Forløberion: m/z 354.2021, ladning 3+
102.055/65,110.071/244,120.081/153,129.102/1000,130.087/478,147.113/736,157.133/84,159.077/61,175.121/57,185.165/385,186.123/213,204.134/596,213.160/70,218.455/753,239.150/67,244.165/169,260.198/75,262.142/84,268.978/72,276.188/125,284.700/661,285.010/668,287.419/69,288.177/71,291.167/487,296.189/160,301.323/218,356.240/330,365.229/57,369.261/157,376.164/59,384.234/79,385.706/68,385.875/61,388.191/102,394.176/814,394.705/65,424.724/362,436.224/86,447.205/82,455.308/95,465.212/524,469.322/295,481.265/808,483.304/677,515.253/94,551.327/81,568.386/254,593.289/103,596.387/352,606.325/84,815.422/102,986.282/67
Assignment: VIRNIACSGK
Probability: 99%
Close rivals: none in contention
PTMs: none
Elemental formula: C44H81N15O13S
Backbone bonds with an ion: 9 of 9
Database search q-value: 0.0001
Protein: Glycogen phosphorylase, brain form (Pygb, Q8CI94)
Protein's organism: Mus musculus
Order taken from the database: none
Peaks accounted for:
129.102,y1-H2O
130.087,y1-NH3
147.113,y1
185.165,a2
186.123,y2-H2O
204.134,y2
213.160,b2
291.167,y3
369.261,b3
376.164,y4-H2O
384.234,internal IRN
394.176,y4
424.724,y8^2+
447.205,y5-H2O
455.308,a4
465.212,y5
481.265,y9^2+
483.304,b4
596.387,b5

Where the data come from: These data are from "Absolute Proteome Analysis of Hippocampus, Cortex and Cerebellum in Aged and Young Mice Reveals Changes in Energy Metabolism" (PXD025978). Sample from Mus musculus. Recorded for this sample: strain: C57BL/10J; extract: SDS lysate, MED FASP LysC and trypsin digest. Proteins were subjected to digestion with trypsin. The fragmentation method was HCD, and the measurements were made on Q Exactive HF.